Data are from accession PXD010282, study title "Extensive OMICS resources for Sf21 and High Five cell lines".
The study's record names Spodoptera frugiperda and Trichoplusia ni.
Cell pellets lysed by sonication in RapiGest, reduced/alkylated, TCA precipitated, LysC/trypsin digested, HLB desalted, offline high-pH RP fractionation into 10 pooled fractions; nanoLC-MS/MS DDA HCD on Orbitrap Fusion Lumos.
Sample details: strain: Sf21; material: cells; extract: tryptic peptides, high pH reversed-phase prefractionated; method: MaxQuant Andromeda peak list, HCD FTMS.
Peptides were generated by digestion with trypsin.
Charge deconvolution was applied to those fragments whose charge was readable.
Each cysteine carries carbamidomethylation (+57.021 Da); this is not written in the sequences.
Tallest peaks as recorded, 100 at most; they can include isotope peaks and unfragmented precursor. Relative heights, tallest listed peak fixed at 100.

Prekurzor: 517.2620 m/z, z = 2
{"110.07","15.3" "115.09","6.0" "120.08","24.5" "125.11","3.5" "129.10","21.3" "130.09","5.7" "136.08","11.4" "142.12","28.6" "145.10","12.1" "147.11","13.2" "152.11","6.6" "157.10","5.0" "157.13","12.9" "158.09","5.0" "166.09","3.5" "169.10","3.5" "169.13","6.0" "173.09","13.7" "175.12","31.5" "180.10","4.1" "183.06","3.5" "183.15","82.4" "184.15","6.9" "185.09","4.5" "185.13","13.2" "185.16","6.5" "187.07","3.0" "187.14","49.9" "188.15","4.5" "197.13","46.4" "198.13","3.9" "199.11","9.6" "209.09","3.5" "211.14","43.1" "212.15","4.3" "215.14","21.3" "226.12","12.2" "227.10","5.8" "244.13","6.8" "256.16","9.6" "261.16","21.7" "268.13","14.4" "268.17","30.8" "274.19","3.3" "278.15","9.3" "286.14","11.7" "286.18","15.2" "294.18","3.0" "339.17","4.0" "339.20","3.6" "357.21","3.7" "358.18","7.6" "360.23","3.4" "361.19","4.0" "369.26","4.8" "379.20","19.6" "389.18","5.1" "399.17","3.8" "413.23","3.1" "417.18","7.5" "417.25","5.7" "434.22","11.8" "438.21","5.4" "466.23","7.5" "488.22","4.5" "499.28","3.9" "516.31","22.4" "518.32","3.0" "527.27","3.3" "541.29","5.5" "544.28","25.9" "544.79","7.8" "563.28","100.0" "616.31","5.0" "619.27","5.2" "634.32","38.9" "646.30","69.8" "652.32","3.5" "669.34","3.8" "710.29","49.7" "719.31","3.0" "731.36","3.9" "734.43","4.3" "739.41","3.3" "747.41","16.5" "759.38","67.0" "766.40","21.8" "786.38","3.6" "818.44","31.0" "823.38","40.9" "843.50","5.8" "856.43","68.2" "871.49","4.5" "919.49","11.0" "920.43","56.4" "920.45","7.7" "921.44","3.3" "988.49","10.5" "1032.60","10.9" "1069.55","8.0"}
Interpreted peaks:
158.09	y_1-NH3
175.12	y_1
183.15	a_2
184.15	a_2 isotope
211.14	b_2
212.15	b_2 isotope
274.19	y_2
358.18	PLM[Oxidation] internal
434.22	y_3
646.30	y_5-CH4SO
710.29	y_5
759.38	y_6-CH4SO
823.38	y_6
856.43	y_7-CH4SO
920.43	y_7
921.44	y_7 isotope
ID: LPLM[Oxidation]ECVR (0.99)
Error: -0.2 ppm; Observed mass: 1032.509 Da